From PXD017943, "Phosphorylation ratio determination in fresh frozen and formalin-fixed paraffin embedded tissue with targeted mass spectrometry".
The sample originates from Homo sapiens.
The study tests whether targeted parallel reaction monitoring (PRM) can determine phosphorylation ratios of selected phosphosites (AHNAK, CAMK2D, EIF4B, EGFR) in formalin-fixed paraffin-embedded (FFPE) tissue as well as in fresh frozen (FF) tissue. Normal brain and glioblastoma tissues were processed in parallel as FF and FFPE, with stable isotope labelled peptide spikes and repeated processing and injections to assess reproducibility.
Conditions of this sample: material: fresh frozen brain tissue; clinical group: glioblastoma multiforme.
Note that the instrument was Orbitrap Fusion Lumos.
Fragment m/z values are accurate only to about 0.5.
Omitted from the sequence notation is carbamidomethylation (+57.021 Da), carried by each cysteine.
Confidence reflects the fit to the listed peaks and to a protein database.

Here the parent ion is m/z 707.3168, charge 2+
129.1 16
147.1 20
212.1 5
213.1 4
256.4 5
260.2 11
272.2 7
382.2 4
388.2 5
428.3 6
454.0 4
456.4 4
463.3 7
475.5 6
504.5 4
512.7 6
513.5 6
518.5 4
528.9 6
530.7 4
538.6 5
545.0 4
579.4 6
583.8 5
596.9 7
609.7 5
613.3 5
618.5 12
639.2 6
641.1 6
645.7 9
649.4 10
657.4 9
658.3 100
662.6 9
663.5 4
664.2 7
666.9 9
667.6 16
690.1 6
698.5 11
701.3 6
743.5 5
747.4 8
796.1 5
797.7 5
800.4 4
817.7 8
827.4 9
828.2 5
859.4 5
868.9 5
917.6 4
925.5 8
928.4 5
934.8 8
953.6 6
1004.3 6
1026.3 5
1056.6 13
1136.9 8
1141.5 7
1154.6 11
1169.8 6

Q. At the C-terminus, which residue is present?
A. That is lysine (K).

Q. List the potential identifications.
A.
#1 VRES[Phospho]DEETQIK 99%

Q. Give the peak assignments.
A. y1 (147.1) | y2 (260.2) | y3 (388.2) | y5 (618.5) | y6 (747.4) | b2 (256.4) | b5 (667.6) | b7 (925.5) | b8 (1026.3) | b9 (1154.6) | y1-H2O (129.1) | y9-NH3 (1141.5) | b5-H2O (649.4) | b7-H3PO4 (827.4) | b8-H3PO4 (928.4) | b9-H3PO4 (1056.6) | precursor-H3PO4++ (658.3) | b7-H3PO4 isotope (828.2)

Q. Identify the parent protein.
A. Apolipoprotein B-100 (APOB, P04114), residues 4045 to 4055.

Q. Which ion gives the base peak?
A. It is precursor-H3PO4++ at m/z 658.3: the whole peptide after loss of phosphoric acid.